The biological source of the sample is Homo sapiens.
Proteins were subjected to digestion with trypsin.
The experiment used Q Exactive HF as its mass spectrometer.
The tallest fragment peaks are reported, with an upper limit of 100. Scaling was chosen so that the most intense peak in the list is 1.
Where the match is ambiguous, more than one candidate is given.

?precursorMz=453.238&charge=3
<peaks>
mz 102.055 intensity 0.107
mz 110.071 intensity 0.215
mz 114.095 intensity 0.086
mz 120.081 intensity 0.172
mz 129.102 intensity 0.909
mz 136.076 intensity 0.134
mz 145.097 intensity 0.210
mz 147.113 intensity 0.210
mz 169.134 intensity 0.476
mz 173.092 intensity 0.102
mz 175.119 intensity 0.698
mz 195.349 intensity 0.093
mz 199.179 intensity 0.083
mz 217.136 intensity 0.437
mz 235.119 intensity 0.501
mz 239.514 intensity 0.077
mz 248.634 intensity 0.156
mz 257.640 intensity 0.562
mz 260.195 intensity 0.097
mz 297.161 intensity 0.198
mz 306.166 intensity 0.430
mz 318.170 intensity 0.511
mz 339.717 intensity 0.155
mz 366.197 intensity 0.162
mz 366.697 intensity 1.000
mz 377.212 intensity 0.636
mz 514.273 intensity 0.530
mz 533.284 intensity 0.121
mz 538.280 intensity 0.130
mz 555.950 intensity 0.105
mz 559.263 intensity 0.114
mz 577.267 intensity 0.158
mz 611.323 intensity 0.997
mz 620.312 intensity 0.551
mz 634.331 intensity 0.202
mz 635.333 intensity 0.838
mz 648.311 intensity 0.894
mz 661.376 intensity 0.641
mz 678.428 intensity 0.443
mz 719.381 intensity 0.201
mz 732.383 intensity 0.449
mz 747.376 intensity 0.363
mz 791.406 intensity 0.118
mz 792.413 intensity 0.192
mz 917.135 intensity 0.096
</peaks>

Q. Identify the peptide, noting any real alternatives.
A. DRFASAVPHTTR
Assignment confidence: confident

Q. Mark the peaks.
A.
110.071,immonium H
120.081,immonium F
175.119,y1
248.634,y4-H2O²⁺
257.640,y4²⁺
297.161,y5-H2O²⁺
306.166,y5²⁺
377.212,y3
514.273,y4
559.263,b5-H2O
577.267,b5
611.323,y5
620.312,a6
648.311,b6
719.381,a7
747.376,b7

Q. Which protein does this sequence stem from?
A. Protein PALS1 (PALS1, Q8N3R9), residues 505 to 516.